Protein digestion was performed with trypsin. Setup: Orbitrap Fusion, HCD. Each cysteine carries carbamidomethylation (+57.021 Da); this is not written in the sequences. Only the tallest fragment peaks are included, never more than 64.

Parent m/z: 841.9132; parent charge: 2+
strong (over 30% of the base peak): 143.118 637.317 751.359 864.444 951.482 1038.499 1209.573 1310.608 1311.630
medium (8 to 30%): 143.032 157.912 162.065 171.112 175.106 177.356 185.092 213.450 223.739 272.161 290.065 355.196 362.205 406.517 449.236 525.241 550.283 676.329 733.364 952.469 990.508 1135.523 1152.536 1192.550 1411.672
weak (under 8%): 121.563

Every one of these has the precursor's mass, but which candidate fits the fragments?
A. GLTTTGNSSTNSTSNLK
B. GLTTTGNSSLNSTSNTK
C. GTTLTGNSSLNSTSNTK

Candidate B: GLTTTGNSSLNSTSNTK. b and y ions that find a matching peak: 9 for A, 14 for B and 11 for C.

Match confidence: very high, 99%
Assigned peaks:
mz,ion
143.118,a2
171.112,b2
272.161,b3
355.196,b4-H2O
362.205,y3
449.236,y4
550.283,y5
637.317,y6
751.359,y7
864.444,y8
951.482,y9
1038.499,y10
1135.523,y11-NH3
1152.536,y11
1192.550,y12-NH3
1209.573,y12
1310.608,y13
1411.672,y14